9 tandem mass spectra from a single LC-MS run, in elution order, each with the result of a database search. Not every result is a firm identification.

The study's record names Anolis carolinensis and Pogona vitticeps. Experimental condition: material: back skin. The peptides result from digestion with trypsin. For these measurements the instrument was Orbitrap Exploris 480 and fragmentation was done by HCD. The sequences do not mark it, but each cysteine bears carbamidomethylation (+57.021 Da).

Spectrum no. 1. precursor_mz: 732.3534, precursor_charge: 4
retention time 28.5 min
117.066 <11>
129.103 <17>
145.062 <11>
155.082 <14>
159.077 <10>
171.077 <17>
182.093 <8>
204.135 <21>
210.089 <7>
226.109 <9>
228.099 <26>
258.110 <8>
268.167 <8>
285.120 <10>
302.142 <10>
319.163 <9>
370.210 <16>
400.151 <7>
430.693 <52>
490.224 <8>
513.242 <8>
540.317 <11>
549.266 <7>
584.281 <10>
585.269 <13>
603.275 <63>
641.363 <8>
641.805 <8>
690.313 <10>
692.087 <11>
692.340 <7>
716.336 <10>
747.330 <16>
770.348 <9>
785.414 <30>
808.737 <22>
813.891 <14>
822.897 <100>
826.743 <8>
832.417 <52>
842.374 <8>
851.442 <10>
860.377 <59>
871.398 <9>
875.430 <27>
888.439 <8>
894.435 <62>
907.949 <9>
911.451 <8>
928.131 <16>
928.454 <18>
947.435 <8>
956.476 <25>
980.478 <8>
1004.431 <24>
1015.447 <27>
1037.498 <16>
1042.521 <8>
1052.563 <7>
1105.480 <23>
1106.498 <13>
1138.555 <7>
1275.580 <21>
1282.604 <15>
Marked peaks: 822.897 -> y18^2+; 603.275 -> y6; 894.435 -> y29^3+; 860.377 -> y9; 430.693 -> y9^2+; 832.417 -> y27^3+; 1015.447 -> b11; 875.430 -> y28^3+; 228.099 -> b3-H2O; 956.476 -> y21^2+; 1004.431 -> y11; 1105.480 -> y12; 808.737 -> y26^3+; 204.135 -> y2; 1275.580 -> y14; 129.103 -> y1-H2O; 171.077 -> int P[+15.9949]G; 370.210 -> int P[+15.9949]GAK; 747.330 -> y8; 1282.604 -> b14; 813.891 -> y18-H2O^2+; 155.082 -> int PG; 585.269 -> b13^2+; 540.317 -> int P[+15.9949]GAKGL; 117.066 -> a2; 145.062 -> b2; 285.120 -> b4-H2O; 690.313 -> y7; 716.336 -> b8; 159.077 -> int TG; 302.142 -> y6^2+; 907.949 -> y20^2+; 319.163 -> y3; 641.805 -> b14^2+; 258.110 -> int GEA; 911.451 -> b20^2+; 490.224 -> y5; 842.374 -> y9-H2O; 268.167 -> int PGL; 400.151 -> int P[+15.9949]GND
Top candidate: GSTGEAGRP[+15.9949]GEPGLP[+15.9949]GAKGLTGSP[+15.9949]GSP[+15.9949]GNDGK, 70%

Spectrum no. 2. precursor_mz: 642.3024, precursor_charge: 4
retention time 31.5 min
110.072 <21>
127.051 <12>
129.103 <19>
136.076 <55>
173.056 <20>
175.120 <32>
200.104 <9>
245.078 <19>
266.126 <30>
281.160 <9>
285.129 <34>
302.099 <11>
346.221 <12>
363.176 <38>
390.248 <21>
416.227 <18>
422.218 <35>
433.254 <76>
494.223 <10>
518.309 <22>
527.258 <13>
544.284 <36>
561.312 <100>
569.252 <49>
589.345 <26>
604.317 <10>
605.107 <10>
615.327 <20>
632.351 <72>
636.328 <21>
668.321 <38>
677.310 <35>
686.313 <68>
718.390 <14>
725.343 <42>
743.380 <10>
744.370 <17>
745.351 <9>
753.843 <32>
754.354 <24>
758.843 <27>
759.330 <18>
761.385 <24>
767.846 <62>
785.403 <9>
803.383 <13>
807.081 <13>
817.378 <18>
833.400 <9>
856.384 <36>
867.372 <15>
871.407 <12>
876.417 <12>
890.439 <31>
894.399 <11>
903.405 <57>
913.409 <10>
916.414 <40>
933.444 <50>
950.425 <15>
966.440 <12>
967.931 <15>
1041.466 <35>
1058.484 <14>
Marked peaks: 561.312 -> y4; 433.254 -> y3; 632.351 -> y5; 686.313 -> b13^2+; 767.846 -> b14^2+; 903.405 -> b17^2+; 136.076 -> imm. Y; 933.444 -> y8; 569.252 -> b5; 725.343 -> b7; 916.414 -> y8-NH3; 363.176 -> b7^2+; 668.321 -> b6; 544.284 -> y4-NH3; 856.384 -> b8; 677.310 -> b13-H2O^2+; 1041.466 -> b10; 422.218 -> b4; 285.129 -> b5^2+; 175.120 -> y1; 266.126 -> b2; 758.843 -> b14-H2O^2+; 110.072 -> imm. H; 615.327 -> y5-NH3; 173.056 -> int GD; 245.078 -> int DE; 416.227 -> y3-NH3; 759.330 -> b14-NH3^2+; 817.378 -> b15^2+; 744.370 -> y6-NH3; 967.931 -> b18^2+; 876.417 -> y7; 346.221 -> y2; 302.099 -> int GDE; 894.399 -> b17-H2O^2+; 494.223 -> int KDSY; 913.409 -> b9; 743.380 -> y6-H2O; 200.104 -> int AQ; 281.160 -> y4^2+
Top candidate: HQGVM[+15.9949]VGMGQKDSYVGDEAQSK[+43.0058]R, 90%
Formula: C104H168N34O38S2
Bond coverage: 18 of 22

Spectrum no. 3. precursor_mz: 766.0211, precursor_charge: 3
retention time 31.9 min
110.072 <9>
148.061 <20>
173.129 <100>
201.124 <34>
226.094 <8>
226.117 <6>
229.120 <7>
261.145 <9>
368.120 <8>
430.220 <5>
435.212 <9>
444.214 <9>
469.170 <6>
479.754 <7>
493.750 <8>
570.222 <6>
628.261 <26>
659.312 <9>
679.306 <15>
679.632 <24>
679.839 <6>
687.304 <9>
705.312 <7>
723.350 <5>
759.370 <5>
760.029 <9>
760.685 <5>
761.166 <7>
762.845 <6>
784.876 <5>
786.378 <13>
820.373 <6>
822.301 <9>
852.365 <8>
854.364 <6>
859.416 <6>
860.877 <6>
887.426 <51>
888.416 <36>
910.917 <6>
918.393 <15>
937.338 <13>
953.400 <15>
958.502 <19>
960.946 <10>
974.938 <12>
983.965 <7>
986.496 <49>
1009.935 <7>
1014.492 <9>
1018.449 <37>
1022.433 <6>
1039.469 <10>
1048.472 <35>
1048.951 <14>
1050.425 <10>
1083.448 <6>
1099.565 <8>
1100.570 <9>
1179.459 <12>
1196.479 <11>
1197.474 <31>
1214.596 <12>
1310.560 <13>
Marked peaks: 173.129 -> a2; 887.426 -> b8; 986.496 -> b9; 1018.449 -> b18^2+; 1048.472 -> y18^2+; 201.124 -> b2; 1197.474 -> y10; 628.261 -> y5; 148.061 -> y1; 958.502 -> a9; 953.400 -> y8; 1310.560 -> y11; 974.938 -> y17-H2O^2+; 1179.459 -> y10-H2O; 1214.596 -> b11; 960.946 -> b17^2+; 1039.469 -> y18-H2O^2+; 261.145 -> y2; 435.212 -> b8-H2O^2+; 760.029 -> parent-H2O^3+; 1100.570 -> b10 isotope; 110.072 -> imm. H; 444.214 -> b8^2+; 368.120 -> int HDD; 493.750 -> b9^2+; 1099.565 -> b10; 852.365 -> y7; 705.312 -> y12^2+; 229.120 -> int VE; 1009.935 -> b18-NH3^2+; 759.370 -> b7
Top candidate: TVETRDGQVIN[+0.9840]ETSHHDDLE, 95%
Formula: C93H146N28O40
Bond coverage: 12 of 19

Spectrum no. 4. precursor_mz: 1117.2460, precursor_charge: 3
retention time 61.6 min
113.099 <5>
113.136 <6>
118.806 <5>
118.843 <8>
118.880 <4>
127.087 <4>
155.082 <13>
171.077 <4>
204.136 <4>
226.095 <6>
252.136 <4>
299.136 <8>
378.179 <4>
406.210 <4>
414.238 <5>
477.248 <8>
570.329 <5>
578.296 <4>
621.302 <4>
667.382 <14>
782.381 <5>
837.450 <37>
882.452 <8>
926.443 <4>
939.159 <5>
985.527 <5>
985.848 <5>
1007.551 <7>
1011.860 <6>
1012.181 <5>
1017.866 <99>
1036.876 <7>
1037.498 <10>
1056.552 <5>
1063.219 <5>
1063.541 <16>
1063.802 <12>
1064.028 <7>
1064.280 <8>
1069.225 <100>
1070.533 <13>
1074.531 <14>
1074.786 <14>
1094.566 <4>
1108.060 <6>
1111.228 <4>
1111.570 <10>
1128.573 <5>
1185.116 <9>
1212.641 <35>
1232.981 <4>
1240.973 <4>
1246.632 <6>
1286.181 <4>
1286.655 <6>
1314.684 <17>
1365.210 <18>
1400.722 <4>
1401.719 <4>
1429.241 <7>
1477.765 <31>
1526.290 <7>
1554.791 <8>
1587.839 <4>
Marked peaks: 1069.225 -> y36^3+; 837.450 -> y9; 1212.641 -> y27^2+; 1477.765 -> y33^2+; 1365.210 -> y30^2+; 1314.684 -> y29^2+; 667.382 -> y7; 1111.570 -> parent-NH3^3+; 299.136 -> b4; 477.248 -> int PGPPGA; 1554.791 -> y35^2+; 1429.241 -> y32^2+; 1526.290 -> y34^2+; 1007.551 -> y11; 1036.876 -> y35^3+; 570.329 -> y6; 252.136 -> int PGP; 926.443 -> b11; 1286.181 -> y28^2+; 204.136 -> y2; 378.179 -> b5-H2O; 1111.228 -> parent-H2O^3+; 406.210 -> int PGPPG; 1400.722 -> y31^2+; 621.302 -> b8
Top candidate: GSPGPPGATGFP[+15.9949]GAAGRVGPP[+15.9949]GPSGNIGLP[+15.9949]GPP[+15.9949]GPVGK, 35%

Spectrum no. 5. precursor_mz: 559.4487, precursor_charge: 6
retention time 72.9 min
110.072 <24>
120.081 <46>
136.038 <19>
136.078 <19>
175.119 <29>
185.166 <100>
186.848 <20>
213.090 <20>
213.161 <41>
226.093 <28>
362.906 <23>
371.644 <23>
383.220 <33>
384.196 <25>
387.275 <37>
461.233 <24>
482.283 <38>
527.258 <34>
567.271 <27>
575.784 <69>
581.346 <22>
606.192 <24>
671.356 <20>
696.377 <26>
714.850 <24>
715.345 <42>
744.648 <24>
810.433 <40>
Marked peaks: 185.166 -> a2; 575.784 -> y10^2+; 213.161 -> b2; 810.433 -> y7; 482.283 -> y4; 527.258 -> y9^2+; 383.220 -> y3; 175.119 -> y1; 567.271 -> y10-NH3^2+; 696.377 -> y6; 384.196 -> y10^3+; 110.072 -> imm. H; 461.233 -> y8-NH3^2+; 581.346 -> y5; 136.078 -> imm. Y
Top candidate: LVSEVDYRHYLHQWTCLPDQNDVVHAR at M+1, 90%
Formula: C148H220N44O44S
Bond coverage: 9 of 26

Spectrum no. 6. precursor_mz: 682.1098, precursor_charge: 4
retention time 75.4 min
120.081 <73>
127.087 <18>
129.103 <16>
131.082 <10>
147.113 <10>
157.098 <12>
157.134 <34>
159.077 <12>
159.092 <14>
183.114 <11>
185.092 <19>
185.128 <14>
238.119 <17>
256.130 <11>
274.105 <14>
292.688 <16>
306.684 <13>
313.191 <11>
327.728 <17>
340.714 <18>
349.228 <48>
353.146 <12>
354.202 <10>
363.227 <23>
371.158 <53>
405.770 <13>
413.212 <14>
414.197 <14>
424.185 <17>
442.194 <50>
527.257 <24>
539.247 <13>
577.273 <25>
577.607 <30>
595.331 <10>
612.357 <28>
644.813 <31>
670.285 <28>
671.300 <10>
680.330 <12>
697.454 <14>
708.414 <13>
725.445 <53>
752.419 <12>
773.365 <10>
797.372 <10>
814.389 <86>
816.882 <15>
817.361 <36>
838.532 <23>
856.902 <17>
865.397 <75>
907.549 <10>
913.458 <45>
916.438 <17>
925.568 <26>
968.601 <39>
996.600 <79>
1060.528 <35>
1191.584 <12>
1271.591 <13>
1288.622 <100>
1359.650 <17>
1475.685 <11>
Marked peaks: 1288.622 -> y11; 814.389 -> y7; 996.600 -> b10; 865.397 -> y16^2+; 120.081 -> imm. F; 371.158 -> int PSAD; 725.445 -> b7; 442.194 -> int PSADA; 913.458 -> y8; 968.601 -> a10; 1060.528 -> y9; 644.813 -> y11^2+; 577.607 -> y16^3+ isotope; 612.357 -> b6; 925.568 -> b9; 577.273 -> y16^3+; 527.257 -> y4; 363.227 -> b7^2+; 838.532 -> b8; 185.092 -> int PS; 238.119 -> int SAP-H2O; 1359.650 -> y12; 856.902 -> y16-NH3^2+; 129.103 -> y1-H2O; 816.882 -> y15^2+; 413.212 -> y3; 274.105 -> int SAD; 708.414 -> b7-NH3; 539.247 -> int PSADAP; 306.684 -> b6^2+; 1271.591 -> y11-NH3; 157.098 -> int GV; 159.077 -> int SA; 680.330 -> y12^2+; 1191.584 -> y10; 256.130 -> int SAP; 907.549 -> b9-H2O; 773.365 -> y14^2+; 797.372 -> y7-NH3; 131.082 -> int SA-CO; 147.113 -> y1; 595.331 -> b6-NH3
Top candidate: GGAK[+43.0058]RVIISAPSADAPMFVMGVNHEK, 90%
Formula: C118H193N35O35S2
Bond coverage: 16 of 25

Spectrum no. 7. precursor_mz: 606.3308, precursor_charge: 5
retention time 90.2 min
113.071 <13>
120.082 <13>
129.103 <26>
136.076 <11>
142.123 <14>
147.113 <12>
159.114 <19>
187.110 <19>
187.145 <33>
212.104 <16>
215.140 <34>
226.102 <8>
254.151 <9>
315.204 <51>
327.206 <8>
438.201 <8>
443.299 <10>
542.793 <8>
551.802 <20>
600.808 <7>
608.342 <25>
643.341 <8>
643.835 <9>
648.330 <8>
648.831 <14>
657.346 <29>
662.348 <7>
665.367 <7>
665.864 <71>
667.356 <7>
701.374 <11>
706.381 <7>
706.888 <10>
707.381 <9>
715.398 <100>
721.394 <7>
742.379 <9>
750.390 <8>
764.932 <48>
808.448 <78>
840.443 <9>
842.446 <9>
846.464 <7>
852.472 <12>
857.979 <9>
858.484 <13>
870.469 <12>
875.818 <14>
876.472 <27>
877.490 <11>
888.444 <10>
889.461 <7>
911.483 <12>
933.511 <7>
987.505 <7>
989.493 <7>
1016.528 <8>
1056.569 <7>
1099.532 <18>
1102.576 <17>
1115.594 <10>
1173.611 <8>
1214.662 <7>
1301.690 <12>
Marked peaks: 715.398 -> y12^2+; 808.448 -> y14^2+; 665.864 -> y11^2+; 315.204 -> y3; 764.932 -> y13^2+; 215.140 -> b2; 187.145 -> a2; 657.346 -> b12^2+; 876.472 -> b8; 129.103 -> y1-H2O; 551.802 -> y9^2+; 187.110 -> int VS; 159.114 -> int VS-CO; 1102.576 -> b10; 212.104 -> int PN; 875.818 -> y23^3+; 648.831 -> b12-NH3^2+; 858.484 -> y15^2+ isotope; 120.082 -> imm. F; 147.113 -> y1; 706.888 -> y12-NH3^2+; 443.299 -> y4; 254.151 -> b3-H2O; 857.979 -> y15^2+; 750.390 -> b14^2+; 438.201 -> int PT[+27.9949]PN; 648.330 -> b12-H2O^2+
Top candidate: LTGMAFRVPT[+27.9949]PNVSVVDLTCRLEKPAK, 85%
Formula: C133H223N37O39S2
Bond coverage: 13 of 26

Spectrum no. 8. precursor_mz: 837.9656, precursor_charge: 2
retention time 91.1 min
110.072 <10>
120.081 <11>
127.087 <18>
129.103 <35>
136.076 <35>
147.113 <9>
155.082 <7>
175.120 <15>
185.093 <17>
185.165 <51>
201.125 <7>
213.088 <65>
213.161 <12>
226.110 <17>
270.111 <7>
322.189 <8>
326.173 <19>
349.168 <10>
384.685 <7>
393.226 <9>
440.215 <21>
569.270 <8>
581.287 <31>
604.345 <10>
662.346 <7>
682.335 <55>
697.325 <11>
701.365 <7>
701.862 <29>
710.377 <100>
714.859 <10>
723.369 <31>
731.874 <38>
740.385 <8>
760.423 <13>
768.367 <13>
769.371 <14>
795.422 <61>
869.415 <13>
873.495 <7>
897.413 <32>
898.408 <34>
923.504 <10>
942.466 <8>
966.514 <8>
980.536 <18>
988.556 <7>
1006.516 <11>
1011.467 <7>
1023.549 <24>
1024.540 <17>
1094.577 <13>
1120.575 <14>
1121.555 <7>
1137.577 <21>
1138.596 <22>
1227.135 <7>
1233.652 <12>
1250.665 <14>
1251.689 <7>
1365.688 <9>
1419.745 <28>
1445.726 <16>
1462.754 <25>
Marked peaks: 795.422 -> y7; 682.335 -> y6; 185.165 -> a2; 731.874 -> y13^2+; 581.287 -> y5; 723.369 -> y13-NH3^2+; 1462.754 -> y13; 1023.549 -> y9; 1137.577 -> y10; 440.215 -> int PDLN; 326.173 -> int IPD; 1445.726 -> y13-NH3; 175.120 -> y1; 1250.665 -> y11; 1120.575 -> y10-NH3; 1233.652 -> y11-NH3; 213.161 -> b2; 120.081 -> imm. F; 1006.516 -> y9-NH3; 1365.688 -> y12; 393.226 -> y3; 966.514 -> y8; 322.189 -> y2
Top candidate: VIPDLNGK[+43.0058]LTGMAFR, 90%
Formula: C74H123N21O21S
Bond coverage: 12 of 14

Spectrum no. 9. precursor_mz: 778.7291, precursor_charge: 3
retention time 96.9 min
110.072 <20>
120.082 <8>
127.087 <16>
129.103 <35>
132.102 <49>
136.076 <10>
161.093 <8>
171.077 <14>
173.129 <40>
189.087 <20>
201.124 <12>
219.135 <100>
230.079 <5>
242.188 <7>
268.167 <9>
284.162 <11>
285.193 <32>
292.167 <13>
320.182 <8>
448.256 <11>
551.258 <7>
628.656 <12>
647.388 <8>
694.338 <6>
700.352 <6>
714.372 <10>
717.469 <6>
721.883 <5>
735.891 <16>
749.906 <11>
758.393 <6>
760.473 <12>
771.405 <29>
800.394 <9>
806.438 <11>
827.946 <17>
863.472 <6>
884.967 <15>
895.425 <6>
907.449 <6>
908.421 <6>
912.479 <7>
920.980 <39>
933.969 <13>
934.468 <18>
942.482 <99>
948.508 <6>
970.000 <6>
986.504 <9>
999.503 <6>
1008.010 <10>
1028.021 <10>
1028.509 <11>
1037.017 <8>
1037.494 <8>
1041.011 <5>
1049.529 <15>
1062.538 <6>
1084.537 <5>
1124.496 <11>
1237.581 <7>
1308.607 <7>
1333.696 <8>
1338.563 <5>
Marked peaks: 219.135 -> y2; 942.482 -> b16^2+; 132.102 -> y1; 285.193 -> b2; 771.405 -> b13^2+; 189.087 -> int TS; 110.072 -> imm. H; 934.468 -> b16-NH3^2+ isotope; 827.946 -> b14^2+; 735.891 -> b12^2+; 1049.529 -> b18-H2O^2+; 884.967 -> b15^2+; 171.077 -> int TS-H2O; 933.969 -> b16-NH3^2+; 292.167 -> int YK; 201.124 -> y2-H2O; 760.473 -> b6; 448.256 -> b3; 136.076 -> imm. Y; 1008.010 -> b17^2+; 268.167 -> b2-NH3; 1333.696 -> b11; 161.093 -> int TS-CO; 320.182 -> y3; 647.388 -> b5; 230.079 -> int ND
Top candidate: LK[+43.0058]YKAISEELDHALNDMTSI, 60%; alternatively [+43.0058]-LKYKAISEELDHALNDMTSI, 25%
The site of the modification is ambiguous.